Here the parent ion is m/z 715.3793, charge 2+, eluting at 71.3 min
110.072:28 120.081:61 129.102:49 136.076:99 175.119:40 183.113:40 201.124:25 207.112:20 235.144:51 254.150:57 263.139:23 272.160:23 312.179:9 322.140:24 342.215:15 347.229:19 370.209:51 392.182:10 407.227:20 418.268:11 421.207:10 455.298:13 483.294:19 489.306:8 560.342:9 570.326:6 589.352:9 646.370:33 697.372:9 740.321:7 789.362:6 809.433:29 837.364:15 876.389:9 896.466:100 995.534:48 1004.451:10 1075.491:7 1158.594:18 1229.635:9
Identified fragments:
175.119  y1
589.352  y5
646.370  y6
809.433  y7
896.466  y8
995.534  y9
1158.594  y10
1229.635  y11
201.124  b2
272.160  b3
183.113  b2-H2O
254.150  b3-H2O
235.144  YV-CO internal
263.139  YV internal
322.140  SAY internal
421.207  SAYV internal
136.076  imm Y
Proposed sequence: LSAYVSYGGLLMR
Assignment confidence: very high
Alternatives: nothing close
Precursor error: +0.4 ppm; Intensity explained: 61%; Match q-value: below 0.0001; Protein match: DNA-directed RNA polymerases I, II, and III subunit RPABC3 (Polr2h, Q923G2); Precursor neutral mass: 1428.744 Da; Order taken from the database: L1-S2, G9-M12

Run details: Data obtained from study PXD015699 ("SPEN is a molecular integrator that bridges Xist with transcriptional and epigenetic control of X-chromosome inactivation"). The sample analysed here came from Mus musculus. Sample conditions: material: nuclear extract; extract: GFP-trap immunoprecipitate. The peptides come from proteins digested with trypsin. The instrument in this experiment was Q Exactive HF-X; ions were fragmented by HCD.